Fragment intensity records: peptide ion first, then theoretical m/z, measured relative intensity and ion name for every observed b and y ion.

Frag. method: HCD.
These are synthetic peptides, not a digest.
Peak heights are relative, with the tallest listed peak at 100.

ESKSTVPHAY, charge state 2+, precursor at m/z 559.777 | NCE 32
182.081 16 "y1";
217.082 2 "b2";
253.118 18 "y2";
345.177 4 "b3";
365.193 3 "b7++";
390.177 24 "y3";
432.209 5 "b4";
433.722 32 "b8++";
451.740 13 "y8++";
469.241 18 "b9++";
487.230 100 "y4";
495.256 9 "y9++";
533.257 4 "b5";
586.298 15 "y5";
632.325 14 "b6";
687.346 11 "y6";
729.378 10 "b7";
774.378 39 "y7";
866.437 3 "b8";
902.473 6 "y8"

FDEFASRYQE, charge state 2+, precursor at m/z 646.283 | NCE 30
148.060 9 "y1";
263.103 89 "b2";
276.119 5 "y2";
377.180 2 "y6++";
392.145 61 "b3";
427.196 2 "b7++";
439.182 4 "y3";
450.714 2 "y7++";
539.214 6 "b4";
595.283 12 "y4";
682.315 64 "y5";
753.353 100 "y6";
853.384 13 "b7";
900.421 70 "y7";
1016.447 8 "b8";
1029.464 45 "y8";
1144.491 31 "y9"

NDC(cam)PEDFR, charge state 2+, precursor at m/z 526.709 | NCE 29
175.119 3 "y1";
230.077 23 "b2";
322.187 45 "y2";
332.158 11 "y5++";
390.108 23 "b3";
412.174 13 "y6++";
437.214 7 "y3";
566.257 8 "y4";
663.310 100 "y5";
823.340 29 "y6";
938.367 4 "y7"

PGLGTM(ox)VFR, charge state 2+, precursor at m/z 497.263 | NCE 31
155.081 91 "b2";
175.119 11 "y1";
268.166 25 "b3";
322.187 8 "y2";
325.187 7 "b4";
335.173 2 "y5++";
420.226 5 "y7++";
421.256 8 "y3";
426.235 1 "b5";
568.291 8 "y4";
573.270 2 "b6";
669.339 15 "y5";
672.339 4 "b7";
726.360 81 "y6";
839.444 38 "y7";
896.466 100 "y8"

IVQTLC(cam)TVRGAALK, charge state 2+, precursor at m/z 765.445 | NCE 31
147.113 40 "y1";
213.160 26 "b2";
260.197 23 "y2";
331.234 12 "y3";
341.218 26 "b3";
442.266 20 "b4";
459.293 4 "y5";
555.350 3 "b5";
595.340 18 "y11++";
600.332 9 "b11++";
615.394 12 "y6";
635.850 3 "b12++";
659.369 100 "y12++";
708.903 43 "y13++";
714.462 7 "y7";
815.510 19 "y8";
975.540 74 "y9";
1071.598 10 "b9";
1088.625 43 "y10";
1189.672 69 "y11";
1199.656 9 "b11";
1270.694 20 "b12";
1317.731 36 "y12";
1383.778 21 "b13"

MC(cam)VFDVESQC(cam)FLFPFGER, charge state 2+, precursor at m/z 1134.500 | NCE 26
175.119 4 "y1";
292.078 13 "b2";
304.162 2 "y2";
361.183 10 "y3";
391.147 15 "b3";
508.251 3 "y4";
538.215 4 "b4";
605.304 100 "y5";
653.242 9 "b5";
752.373 38 "y6";
865.457 10 "y7";
881.353 6 "b7";
968.385 3 "b8";
1012.525 9 "y8";
1096.444 3 "b9";
1172.556 13 "y9";
1256.474 3 "b10";
1300.614 6 "y10";
1387.646 15 "y11";
1403.543 2 "b11";
1516.689 18 "y12";
1615.757 3 "y13";
1663.695 4 "b13";
1730.784 2 "y14";
1877.853 2 "y15"